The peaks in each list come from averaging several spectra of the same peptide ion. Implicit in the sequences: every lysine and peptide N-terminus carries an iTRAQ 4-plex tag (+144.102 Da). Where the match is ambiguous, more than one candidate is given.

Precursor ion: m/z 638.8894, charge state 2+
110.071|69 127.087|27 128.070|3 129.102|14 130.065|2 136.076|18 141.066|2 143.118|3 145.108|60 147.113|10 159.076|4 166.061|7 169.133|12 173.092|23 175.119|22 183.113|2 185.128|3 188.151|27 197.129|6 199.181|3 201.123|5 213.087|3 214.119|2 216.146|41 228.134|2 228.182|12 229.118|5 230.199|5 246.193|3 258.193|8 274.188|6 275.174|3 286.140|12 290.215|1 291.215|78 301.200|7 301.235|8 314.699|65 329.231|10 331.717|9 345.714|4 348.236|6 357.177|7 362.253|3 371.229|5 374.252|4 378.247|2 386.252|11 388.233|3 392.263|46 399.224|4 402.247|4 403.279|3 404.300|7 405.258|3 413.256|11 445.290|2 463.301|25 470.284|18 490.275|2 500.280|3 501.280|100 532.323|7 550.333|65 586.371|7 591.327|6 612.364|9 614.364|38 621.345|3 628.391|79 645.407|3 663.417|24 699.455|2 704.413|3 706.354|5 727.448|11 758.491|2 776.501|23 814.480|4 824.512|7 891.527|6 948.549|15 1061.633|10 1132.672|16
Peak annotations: 291.215 = y1 +K | 392.263 = y2 +T | 463.301 = y3 +A | 550.333 = y4 +S | 663.417 = y5 +I | 776.501 = y6 +L | 891.527 = y7 +D | 948.549 = y8 +G | 1061.633 = y9 +L | 216.146 = b1 +A | 329.231 = b2 +L | 386.252 = b3 +G | 501.280 = b4 +D | 614.364 = b5 +L | 727.448 = b6 +I | 814.480 = b7 +S | 274.188 = y1-NH3 | 374.252 = y2-H2O | 445.290 = y3-H2O | 532.323 = y4-H2O | 645.407 = y5-H2O | 758.491 = y6-H2O | 188.151 = a1 | 301.235 = a2 | 586.371 = a5 | 699.455 = a6 | 141.066 = int. SA-H2O | 159.076 = int. SA | 173.092 = int. AT | 183.113 = int. IS-H2O | 201.123 = int. IS | 229.118 = int. DL | 286.140 = int. LGD | 399.224 = int. LGDL | 145.108 = tag ion
Putative peptide: ALGDLISATK
Estimated probability: 0.99
Lower-ranked matches: -
Mods: only the fixed ones
Theoretical neutral mass: 1275.7642 Da
Share of listed intensity explained: 57%
Backbone bonds with an ion: 9 of 9
Order not fixed by the main ion series: none

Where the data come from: Sampled organism(s): Plasmodium falciparum. Fragmentation method: HCD.